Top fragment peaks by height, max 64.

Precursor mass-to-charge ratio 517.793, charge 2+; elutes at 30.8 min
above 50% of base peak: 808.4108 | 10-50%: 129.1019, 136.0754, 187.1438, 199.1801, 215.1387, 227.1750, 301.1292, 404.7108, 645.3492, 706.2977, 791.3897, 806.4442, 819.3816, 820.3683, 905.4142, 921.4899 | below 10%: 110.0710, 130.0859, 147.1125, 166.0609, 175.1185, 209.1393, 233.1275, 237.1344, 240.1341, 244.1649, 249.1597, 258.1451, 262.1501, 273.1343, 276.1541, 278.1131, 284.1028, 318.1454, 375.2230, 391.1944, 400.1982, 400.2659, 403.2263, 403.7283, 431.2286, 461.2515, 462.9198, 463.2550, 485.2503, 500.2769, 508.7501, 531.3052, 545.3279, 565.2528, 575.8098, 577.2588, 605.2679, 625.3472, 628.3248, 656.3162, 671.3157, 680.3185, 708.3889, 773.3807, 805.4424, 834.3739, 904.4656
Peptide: ILYNMRPK
Certainty: 99%
Modified residues: none; Elemental formula: C47H79N13O11S; Calculated mass: 1033.5743 Da; Matched intensity: 56%; Cleavages seen: 7 of 7; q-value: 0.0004; Protein's organism: Homo sapiens; Precursor neutral mass: 1033.571 Da; Order not fixed by the main ion series: none
Peak assignments: {"129.1019": "y1-H2O", "130.0859": "y1-NH3", "136.0754": "imm(Y)", "147.1125": "y1", "199.1801": "a2", "227.1750": "b2", "244.1649": "y2", "278.1131": "YN internal", "391.1944": "LYN internal", "400.2659": "y3", "404.7108": "y6++", "461.2515": "y7++", "531.3052": "y4", "565.2528": "YNMR internal", "628.3248": "y5-NH3", "645.3492": "y5", "791.3897": "y6-NH3", "808.4108": "y6", "904.4656": "y7-NH3", "921.4899": "y7"}
Probable co-eluting peptide: YHVSEKPYGIVEK (3+, m/z 516.94): y2 276.1541, b2 301.1292, y3 375.2230, b3 400.1982, y5 545.3279, y6 708.3889, y7 805.4424

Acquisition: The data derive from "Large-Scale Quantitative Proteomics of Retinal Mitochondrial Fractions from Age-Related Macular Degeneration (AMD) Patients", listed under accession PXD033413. The analysed material came from Homo sapiens. Sample conditions: material: retinal pigment epithelium, organelle-enriched fraction; clinical group: early AMD (Minnesota Grading System stage 2). Digestion was done with trypsin. Note that the instrument was Orbitrap Fusion Lumos.